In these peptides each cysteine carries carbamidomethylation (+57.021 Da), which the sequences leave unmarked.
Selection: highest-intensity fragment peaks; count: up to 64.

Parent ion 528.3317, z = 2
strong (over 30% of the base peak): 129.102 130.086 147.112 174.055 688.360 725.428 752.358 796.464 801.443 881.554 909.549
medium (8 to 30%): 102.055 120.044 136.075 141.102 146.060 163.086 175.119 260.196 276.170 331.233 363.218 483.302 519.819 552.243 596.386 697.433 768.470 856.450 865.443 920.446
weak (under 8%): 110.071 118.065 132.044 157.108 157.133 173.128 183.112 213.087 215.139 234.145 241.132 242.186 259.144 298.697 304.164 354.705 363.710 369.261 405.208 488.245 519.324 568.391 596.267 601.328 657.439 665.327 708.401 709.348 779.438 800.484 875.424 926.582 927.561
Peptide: RVLNLEALK [99%]
Monoisotopic mass: 1054.6499 Da
Precursor mass error: -1.0 ppm
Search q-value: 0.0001
What each peak is:
ion	m/z
Imm-E	102.055
y1-H2O	129.102
y1-NH3	130.086
y1	147.112
y2-H2O	242.186
y2	260.196
b5(2+)	298.697
y3	331.233
b6-NH3(2+)	354.705
b6(2+)	363.218
b3	369.261
b4	483.302
precursor-H2O(2+)	519.324
precursor-NH3(2+)	519.819
a5	568.391
b5	596.386
a6	697.433
b6-NH3	708.401
b6	725.428
a7	768.470
b7-NH3	779.438
b7	796.464
y7	800.484
a8	881.554
b8	909.549

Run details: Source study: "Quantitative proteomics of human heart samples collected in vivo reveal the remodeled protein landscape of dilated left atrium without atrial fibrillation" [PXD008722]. The sample is from Homo sapiens. Conditions of this sample: material: right atrium biopsy; clinical group: mitral valve regurgitation; fraction: 12. Peptides were produced with trypsin as the protease. Fragmentation was carried out by HCD, with Q Exactive as the instrument.